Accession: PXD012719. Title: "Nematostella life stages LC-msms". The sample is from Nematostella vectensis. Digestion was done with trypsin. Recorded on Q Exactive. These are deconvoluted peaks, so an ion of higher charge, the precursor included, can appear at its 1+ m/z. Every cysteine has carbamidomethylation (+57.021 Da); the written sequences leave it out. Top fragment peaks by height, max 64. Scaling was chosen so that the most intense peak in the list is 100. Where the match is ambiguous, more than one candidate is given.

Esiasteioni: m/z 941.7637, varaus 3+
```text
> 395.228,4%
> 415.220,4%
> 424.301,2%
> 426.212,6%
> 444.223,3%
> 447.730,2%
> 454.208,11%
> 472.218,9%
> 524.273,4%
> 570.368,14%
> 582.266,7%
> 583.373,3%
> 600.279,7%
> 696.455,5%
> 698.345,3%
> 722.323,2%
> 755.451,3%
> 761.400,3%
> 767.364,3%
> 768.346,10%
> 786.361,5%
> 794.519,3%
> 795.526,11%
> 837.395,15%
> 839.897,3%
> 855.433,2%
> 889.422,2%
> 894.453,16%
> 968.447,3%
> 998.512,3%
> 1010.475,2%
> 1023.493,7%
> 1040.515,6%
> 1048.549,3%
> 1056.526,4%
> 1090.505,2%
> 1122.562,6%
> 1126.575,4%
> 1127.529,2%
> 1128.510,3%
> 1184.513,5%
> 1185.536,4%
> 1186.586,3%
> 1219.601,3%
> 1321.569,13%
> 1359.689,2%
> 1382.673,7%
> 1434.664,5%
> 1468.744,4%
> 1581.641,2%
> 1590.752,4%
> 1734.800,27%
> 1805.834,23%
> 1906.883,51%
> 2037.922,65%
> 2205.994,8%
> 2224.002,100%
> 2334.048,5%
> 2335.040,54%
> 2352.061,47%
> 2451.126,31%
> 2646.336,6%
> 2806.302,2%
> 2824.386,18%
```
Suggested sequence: EGWVQWMTAGSGVIHSEMPTDEFTK
Conf.: 0.99
Mods: none; Mass error: +0.4 ppm; Cleavages seen: 16 of 24; Protein match: Pirin (NEMVEDRAFT_v1g171009, A7SIR9); Location: 90-114; Taxon: Nematostella vectensis; Precursor neutral mass: 2822.269 Da
Annotation:
395.228 y3
444.223 a4
454.208 b4-H2O
472.218 b4
524.273 y4
582.266 b5-H2O
600.279 b5
767.364 y13++
768.346 b6-H2O
786.361 b6
837.395 y7
968.447 y8
1184.513 y10
1321.569 y11
1434.664 y12
1590.752 y14
1734.800 y16
1805.834 y17
1906.883 y18
2037.922 y19
2205.994 y20-H2O
2224.002 y20
2334.048 y21-H2O
2335.040 y21-NH3
2352.061 y21
2451.126 y22